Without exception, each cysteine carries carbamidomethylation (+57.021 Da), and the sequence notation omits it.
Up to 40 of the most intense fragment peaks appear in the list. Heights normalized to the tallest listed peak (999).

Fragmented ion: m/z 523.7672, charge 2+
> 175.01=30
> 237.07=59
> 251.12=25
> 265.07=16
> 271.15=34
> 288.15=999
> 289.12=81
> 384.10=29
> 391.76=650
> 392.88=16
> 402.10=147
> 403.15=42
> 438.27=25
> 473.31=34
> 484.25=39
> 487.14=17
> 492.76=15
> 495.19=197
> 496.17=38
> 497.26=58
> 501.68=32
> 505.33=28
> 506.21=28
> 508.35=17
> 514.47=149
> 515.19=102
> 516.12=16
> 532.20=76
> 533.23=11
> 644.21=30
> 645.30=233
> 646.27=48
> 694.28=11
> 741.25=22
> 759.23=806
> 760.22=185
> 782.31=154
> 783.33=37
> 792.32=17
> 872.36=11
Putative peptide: TYHLEDLR
P(correct): 0.99
Modified residues: none
Calculated monoisotopic mass: 1045.5193 Da
Precursor error: +0.6 ppm
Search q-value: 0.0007
Specificity: one end was not made by the enzyme
Residues the ladder does not order: none
Annotation: 288.15 = y(2) | 759.23 = b(6) | 391.76 = y(6)^2+ | 645.30 = y(5) | 760.22 = b(6) isotope | 782.31 = y(6) | 514.47 = parent-H2O^2+ | 402.10 = b(3) | 532.20 = y(4) | 237.07 = a(2) | 497.26 = b(4)-H2O | 646.27 = y(5) isotope | 403.15 = y(3) | 783.33 = y(6) isotope | 473.31 = y(7)^2+ | 271.15 = y(2)-NH3 | 175.01 = y(1) | 644.21 = b(5) | 384.10 = b(3)-H2O | 741.25 = b(6)-H2O | 265.07 = b(2) | 533.23 = y(4) isotope | 872.36 = b(7)

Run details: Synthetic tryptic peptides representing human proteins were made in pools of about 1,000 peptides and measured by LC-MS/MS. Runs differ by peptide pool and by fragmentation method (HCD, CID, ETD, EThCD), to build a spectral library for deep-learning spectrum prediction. The sample: run type: standard; material: synthetic tryptic peptide pool. Run on Orbitrap Fusion ETD, fragmented with CID. Expect fragment mass errors of up to 0.5 m/z. These are synthetic peptides, not a digest.